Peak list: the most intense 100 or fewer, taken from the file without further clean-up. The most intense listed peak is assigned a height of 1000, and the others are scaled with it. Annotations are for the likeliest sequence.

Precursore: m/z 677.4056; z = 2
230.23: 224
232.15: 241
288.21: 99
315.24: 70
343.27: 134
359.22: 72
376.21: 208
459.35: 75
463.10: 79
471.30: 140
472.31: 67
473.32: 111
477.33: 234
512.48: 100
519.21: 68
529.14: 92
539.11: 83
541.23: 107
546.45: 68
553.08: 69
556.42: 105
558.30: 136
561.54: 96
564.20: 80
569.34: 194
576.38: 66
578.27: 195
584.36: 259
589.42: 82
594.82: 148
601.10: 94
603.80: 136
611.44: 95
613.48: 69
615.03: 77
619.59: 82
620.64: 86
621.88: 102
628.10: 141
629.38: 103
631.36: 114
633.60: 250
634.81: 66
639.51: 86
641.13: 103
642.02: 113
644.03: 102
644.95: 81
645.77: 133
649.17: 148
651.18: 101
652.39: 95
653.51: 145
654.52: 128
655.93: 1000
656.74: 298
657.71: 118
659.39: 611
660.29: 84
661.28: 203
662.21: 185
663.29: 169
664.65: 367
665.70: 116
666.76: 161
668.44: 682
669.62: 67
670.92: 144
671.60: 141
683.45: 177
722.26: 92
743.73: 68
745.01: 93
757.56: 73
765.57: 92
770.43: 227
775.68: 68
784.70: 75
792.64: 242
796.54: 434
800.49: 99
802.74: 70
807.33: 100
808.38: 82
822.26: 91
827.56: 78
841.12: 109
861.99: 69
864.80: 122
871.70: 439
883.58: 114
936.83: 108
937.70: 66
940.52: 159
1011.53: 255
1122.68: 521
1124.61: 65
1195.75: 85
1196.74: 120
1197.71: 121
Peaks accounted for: y2 +GR 232.15; y5 +PND 558.30; y7 +VL 770.43; y8 +I 883.58; y9 +G 940.52; y10 +A 1011.53; b1 +[+229.1629]-L 343.27; b3 +AG 471.30; b4 +I 584.36; b5 +V 683.45; b6 +L 796.54; b9 +PND 1122.68; y5-NH3 541.23; a1 315.24; a4 556.42; precursor-H2O++ 668.44
Top candidate: [+229.1629]-LAGIVLPNDGR (very strong)
Mods: a TMT 6/10/11-plex tag on the N-terminus; Mass error: -0.9 ppm; Explained intensity: 25%; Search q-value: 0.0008; Protein's organism: Rattus norvegicus

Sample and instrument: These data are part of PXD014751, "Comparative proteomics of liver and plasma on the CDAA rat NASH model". Taxon: Rattus norvegicus. Rats were fed a choline-deficient L-amino acid-defined (CDAA) diet with cholesterol to induce NASH or a choline-supplemented (CSAA) control diet, and liver and plasma were profiled by TMT proteomics at 12 weeks to find fibrosis-predictive plasma biomarkers. Healthy and diseased animals were distributed equally across TMT plexes, and the results were integrated with liver RNA-Seq and histology. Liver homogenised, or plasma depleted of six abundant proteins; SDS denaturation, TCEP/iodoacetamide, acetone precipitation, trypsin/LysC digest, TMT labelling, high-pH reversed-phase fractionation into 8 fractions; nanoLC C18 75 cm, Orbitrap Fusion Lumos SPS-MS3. Conditions of this sample: strain: Han Wistar (RjHan:WI); time: 12 weeks on diet; diet: CDAA and CSAA animals mixed in one TMT plex. The digest was prepared with trypsin. Run on Orbitrap Fusion Lumos, fragmented with CID. Fragment masses are of low resolution, good to about 0.5 m/z.